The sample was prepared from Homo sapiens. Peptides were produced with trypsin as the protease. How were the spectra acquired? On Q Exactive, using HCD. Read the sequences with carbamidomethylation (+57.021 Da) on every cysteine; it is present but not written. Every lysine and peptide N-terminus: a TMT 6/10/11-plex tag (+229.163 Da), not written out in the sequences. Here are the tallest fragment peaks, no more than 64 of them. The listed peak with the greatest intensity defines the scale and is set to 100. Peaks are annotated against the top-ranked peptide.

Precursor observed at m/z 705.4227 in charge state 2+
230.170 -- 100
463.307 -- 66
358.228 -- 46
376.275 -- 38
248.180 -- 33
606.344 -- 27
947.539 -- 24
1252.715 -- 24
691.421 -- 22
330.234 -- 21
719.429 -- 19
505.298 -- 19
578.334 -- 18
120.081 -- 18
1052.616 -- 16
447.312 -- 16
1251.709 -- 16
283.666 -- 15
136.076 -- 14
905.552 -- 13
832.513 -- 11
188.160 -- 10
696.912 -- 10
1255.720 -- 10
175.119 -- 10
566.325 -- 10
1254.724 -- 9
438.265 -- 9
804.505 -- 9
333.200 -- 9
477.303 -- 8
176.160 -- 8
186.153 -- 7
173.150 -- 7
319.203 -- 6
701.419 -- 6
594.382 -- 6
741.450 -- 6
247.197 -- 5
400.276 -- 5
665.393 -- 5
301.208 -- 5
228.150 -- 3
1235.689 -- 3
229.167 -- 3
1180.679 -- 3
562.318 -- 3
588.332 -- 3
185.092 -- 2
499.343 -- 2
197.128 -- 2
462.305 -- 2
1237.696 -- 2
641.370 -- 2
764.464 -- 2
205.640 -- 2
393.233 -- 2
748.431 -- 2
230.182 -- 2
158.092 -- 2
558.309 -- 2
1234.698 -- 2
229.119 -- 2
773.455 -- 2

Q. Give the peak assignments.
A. 120.081 -> immonium F; 229.119 -> internal-LD; 230.170 -> whole tag; 330.234 -> a1; 358.228 -> b1; 376.275 -> y1; 463.307 -> y2; 477.303 -> a2; 505.298 -> b2; 578.334 -> y3; 588.332 -> b3-H2O; 606.344 -> b3; 691.421 -> y4; 696.912 -> precursor-NH3++; 701.419 -> b4-H2O; 719.429 -> b4; 804.505 -> y5; 832.513 -> b5; 905.552 -> y6; 947.539 -> b6; 1052.616 -> y7

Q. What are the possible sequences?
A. QFTILDSK, almost certain

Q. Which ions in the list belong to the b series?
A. b1, b2, b3, b4, b5 and b6.

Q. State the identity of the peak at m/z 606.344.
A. The peak at m/z 606.344 is assigned to b3, which represents the first 3 residues (QFT), charge 1+.

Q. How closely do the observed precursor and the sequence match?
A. The calculated m/z comes out at 705.4239, for an error of -1.6 ppm.